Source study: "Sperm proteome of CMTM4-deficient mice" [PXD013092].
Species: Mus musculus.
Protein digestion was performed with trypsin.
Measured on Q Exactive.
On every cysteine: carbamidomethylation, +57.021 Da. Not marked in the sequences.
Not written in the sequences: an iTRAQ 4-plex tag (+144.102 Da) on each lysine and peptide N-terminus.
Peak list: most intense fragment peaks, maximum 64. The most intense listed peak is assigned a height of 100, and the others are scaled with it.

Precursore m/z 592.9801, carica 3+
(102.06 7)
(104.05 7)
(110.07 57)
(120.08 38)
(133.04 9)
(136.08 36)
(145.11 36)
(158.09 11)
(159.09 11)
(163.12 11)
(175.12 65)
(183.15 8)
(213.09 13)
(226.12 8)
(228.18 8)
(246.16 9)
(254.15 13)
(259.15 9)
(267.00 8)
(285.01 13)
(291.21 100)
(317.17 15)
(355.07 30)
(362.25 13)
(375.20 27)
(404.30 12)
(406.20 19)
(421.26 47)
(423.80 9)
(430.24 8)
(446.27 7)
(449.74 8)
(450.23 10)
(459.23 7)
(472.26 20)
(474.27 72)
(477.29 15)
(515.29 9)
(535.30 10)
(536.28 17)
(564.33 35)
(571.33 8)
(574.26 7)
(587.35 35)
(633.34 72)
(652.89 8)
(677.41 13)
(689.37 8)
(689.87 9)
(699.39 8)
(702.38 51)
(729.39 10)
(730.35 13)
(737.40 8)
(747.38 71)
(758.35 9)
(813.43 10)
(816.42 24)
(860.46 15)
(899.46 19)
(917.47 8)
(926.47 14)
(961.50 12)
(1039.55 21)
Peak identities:
175.12,y1
421.26,y3
536.28,y4
633.34,y5
317.17,y5++
747.38,y6
860.46,y7
961.50,y8
246.16,b1
375.20,b2
474.27,b3
587.35,b4
702.38,b5
816.42,b6
917.47,b7
158.09,y1-NH3
730.35,y6-NH3
899.46,b7-H2O
446.27,a3
213.09,int PD
102.06,imm. E
120.08,imm. F
145.11,tag ion
Rank 1: TEVIDNTLNPDFVR [99%]
Modified residues: only the fixed ones
Chemical formula: C75[13C]3H125N20[15N]O26
Calculated monoisotopic mass: 1775.9176 Da
Precursor neutral mass: 1775.918 Da